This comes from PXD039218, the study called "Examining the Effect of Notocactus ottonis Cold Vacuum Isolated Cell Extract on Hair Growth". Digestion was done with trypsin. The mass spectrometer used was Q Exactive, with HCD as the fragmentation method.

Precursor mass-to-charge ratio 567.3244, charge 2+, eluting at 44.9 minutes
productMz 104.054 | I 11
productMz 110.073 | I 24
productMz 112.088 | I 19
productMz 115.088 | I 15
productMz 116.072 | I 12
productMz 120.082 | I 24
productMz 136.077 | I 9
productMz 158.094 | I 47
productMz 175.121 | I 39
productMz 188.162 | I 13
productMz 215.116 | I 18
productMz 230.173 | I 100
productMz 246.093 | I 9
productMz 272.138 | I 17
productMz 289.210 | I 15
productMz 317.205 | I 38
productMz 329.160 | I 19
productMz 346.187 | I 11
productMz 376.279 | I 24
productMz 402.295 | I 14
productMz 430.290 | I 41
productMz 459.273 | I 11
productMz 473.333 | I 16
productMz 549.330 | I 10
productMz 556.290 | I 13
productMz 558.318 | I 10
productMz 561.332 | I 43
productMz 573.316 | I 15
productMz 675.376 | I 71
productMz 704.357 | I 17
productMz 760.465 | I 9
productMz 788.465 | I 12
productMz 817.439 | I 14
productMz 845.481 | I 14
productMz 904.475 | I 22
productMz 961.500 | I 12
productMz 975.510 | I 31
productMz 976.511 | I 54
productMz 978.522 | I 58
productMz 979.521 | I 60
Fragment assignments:
175.121: y1
346.187: y4
459.273: y5
573.316: y6
704.357: y7
817.439: y8
317.205: b1
430.290: b2
561.332: b3
675.376: b4
788.465: b5
845.481: b6
158.094: y1-NH3
215.116: y2-NH3
272.138: y3-NH3
329.160: y4-NH3
556.290: y6-NH3
289.210: a1
402.295: a2
760.465: a5
558.318: parent-H2O^2+
246.093: internal-MN
104.054: imm. M
112.088: imm. R-NH3
230.173: cleaved tag
Suggested sequence: [TMT6plex]-SLMNLGGGR (confidence 0.99)
Mods: a TMT 6/10/11-plex tag on the N-terminus
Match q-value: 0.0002
From protein: Keratin, type II cytoskeletal 1 (Krt1, P04104)
Protein positions: 67-75
Precursor neutral mass: 1132.634 Da
Order taken from the database: none